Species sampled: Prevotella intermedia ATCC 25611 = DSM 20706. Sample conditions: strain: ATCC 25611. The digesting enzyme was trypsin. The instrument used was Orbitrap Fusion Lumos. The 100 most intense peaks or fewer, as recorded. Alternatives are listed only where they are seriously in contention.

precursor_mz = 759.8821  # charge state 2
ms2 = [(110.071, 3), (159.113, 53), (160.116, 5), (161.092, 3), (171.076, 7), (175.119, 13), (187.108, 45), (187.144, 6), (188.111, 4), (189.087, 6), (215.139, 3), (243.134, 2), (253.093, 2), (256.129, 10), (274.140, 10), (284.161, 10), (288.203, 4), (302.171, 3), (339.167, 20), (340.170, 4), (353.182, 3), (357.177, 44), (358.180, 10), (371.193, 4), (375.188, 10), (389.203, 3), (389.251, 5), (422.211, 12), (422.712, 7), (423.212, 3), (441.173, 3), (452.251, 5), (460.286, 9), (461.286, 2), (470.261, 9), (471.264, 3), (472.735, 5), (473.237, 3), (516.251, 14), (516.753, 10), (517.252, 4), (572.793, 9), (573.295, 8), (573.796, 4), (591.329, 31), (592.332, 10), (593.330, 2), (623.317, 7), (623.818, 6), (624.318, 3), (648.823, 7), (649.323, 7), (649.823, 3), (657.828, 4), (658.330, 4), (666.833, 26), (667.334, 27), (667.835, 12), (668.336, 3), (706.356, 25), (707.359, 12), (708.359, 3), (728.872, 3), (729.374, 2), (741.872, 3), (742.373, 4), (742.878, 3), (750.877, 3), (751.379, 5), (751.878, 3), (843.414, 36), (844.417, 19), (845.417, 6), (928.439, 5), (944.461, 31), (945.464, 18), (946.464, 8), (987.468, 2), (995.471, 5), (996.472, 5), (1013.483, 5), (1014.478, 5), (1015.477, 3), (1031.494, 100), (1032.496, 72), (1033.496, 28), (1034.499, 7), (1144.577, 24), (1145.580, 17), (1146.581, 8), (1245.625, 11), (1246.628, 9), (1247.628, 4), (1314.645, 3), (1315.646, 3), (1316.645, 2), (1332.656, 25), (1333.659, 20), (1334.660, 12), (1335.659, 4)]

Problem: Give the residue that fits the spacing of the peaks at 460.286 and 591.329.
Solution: A residue mass of 131.040, that of methionine (M), matches the observed gap of 131.043.

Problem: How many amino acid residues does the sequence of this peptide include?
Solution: It has 14 residues.

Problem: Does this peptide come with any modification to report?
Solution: None.

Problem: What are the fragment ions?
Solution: 175.119 (y1 +R); 288.203 (y2 +L); 389.251 (y3 +T); 460.286 (y4 +A); 591.329 (y5 +M); 706.356 (y6 +D); 843.414 (y7 +H); 422.211 (y7^2+); 944.461 (y8 +T); 472.735 (y8^2+); 1031.494 (y9 +S); 516.251 (y9^2+); 1144.577 (y10 +I); 572.793 (y10^2+); 1245.625 (y11 +T); 623.317 (y11^2+); 1332.656 (y12 +S); 666.833 (y12^2+); 187.108 (b2 +SV); 274.140 (b3 +S); 375.188 (b4 +T); 928.439 (b9); 1013.483 (y9-18); 1314.645 (y12-18); 657.828 (y12-18^2+); 256.129 (b3-18); 357.177 (b4-18); 470.261 (b5-18); 159.113 (a2); 750.877 (precursor-18^2+); 161.092 (ST-28 internal); 171.076 (ST-18 internal); 187.144 (TI-28 internal); 189.087 (ST internal); 215.139 (TI internal); 253.093 (HD internal); 284.161 (STI-18 internal); 302.171 (STI internal); 389.203 (STIS internal); 441.173 (STHD internal); 110.071 (immonium H); 160.116 (a2 13C); 188.111 (b2 13C); 358.180 (b4-18 13C); 422.712 (y7^2+ 13C); 423.212 (y7^2+ 13C2); 461.286 (y4 13C); 471.264 (b5-18 13C); 473.237 (y8^2+ 13C); 516.753 (y9^2+ 13C); 517.252 (y9^2+ 13C2); 573.295 (y10^2+ 13C); 573.796 (y10^2+ 13C2); 592.332 (y5 13C); 593.330 (y5 13C2); 623.818 (y11^2+ 13C); 624.318 (y11^2+ 13C2); 658.330 (y12-18^2+ 13C); 667.334 (y12^2+ 13C); 667.835 (y12^2+ 13C2); 668.336 (y12^2+ 13C3); 707.359 (y6 13C); 708.359 (y6 13C2); 751.379 (precursor-18^2+ 13C); 751.878 (precursor-18^2+ 13C2); 844.417 (y7 13C); 845.417 (y7 13C2); 945.464 (y8 13C); 946.464 (y8 13C2); 1014.478 (y9-18 13C); 1015.477 (y9-18 13C2); 1032.496 (y9 13C); 1033.496 (y9 13C2); 1034.499 (y9 13C3); 1145.580 (y10 13C); 1146.581 (y10 13C2); 1246.628 (y11 13C); 1247.628 (y11 13C2); 1315.646 (y12-18 13C); 1316.645 (y12-18 13C2); 1333.659 (y12 13C); 1334.660 (y12 13C2); 1335.659 (y12 13C3)

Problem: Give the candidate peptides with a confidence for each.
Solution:
1) SVSTISTHDMATLR (firm, 99%)

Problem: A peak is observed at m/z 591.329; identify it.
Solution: For m/z 591.329, the assignment is y5: the last 5 residues (MATLR), charge 1+.